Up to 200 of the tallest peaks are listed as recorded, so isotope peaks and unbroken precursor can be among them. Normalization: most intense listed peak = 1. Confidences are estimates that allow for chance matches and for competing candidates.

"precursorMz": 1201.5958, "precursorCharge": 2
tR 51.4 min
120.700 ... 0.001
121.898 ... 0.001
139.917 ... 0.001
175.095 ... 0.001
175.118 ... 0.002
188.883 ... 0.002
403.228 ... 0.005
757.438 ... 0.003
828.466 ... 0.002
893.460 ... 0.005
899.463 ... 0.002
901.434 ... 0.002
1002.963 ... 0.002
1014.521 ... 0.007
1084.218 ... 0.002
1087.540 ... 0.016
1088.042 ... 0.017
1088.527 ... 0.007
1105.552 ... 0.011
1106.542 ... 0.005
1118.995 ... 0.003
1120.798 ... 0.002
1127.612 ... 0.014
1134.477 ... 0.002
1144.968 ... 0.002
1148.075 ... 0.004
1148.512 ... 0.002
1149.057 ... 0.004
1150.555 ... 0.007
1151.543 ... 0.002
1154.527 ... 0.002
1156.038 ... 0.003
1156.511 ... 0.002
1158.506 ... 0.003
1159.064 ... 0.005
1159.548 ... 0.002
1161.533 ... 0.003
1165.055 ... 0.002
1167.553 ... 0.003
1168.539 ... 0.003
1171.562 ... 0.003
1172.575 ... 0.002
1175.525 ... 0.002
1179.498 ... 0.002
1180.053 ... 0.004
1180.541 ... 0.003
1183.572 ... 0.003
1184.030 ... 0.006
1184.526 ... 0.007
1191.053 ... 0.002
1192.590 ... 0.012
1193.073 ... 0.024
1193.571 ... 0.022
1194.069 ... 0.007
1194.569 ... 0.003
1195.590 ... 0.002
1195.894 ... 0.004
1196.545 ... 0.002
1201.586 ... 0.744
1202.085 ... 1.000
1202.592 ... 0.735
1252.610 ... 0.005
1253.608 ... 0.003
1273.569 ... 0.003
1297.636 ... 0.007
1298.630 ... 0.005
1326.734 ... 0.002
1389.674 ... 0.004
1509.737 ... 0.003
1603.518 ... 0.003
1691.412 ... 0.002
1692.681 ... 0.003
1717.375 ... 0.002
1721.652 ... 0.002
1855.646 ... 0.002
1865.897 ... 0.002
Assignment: LDGLQVC(cam)NLHFPDYVLDEVR
Match confidence: probable, 90%
Close rivals: none close
Precursor mass error: +1.4 ppm | Share of listed intensity explained: 94% | Bonds covered: 7 of 19 | Observed mass: 2401.177 Da | Order not fixed by the main ion series: L1-D2, G3-L9, P12-D13, Y14-D17, E18-V19
Ions assigned: 1202.085 -> parent++ 13C; 1201.586 -> parent++; 1202.592 -> parent++ 13C2; 1193.073 -> parent-NH3++; 1193.571 -> parent-NH3++ 13C; 1088.042 -> y18++ 13C; 1087.540 -> y18++; 1192.590 -> parent-H2O++; 1105.552 -> y9+; 1297.636 -> b11+; 1088.527 -> y9-NH3+; 1194.069 -> parent-NH3++ 13C2; 1150.555 -> b10+; 893.460 -> y7+; 403.228 -> y3+; 1298.630 -> b11+ 13C; 1252.610 -> y10+; 1389.674 -> y11+; 1194.569 -> parent-NH3++ 13C3; 1253.608 -> y10+ 13C; 1509.737 -> b13+; 175.118 -> y1+

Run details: Conditions of this sample: run type: standard. These are HCD spectra. Material: synthetic peptides.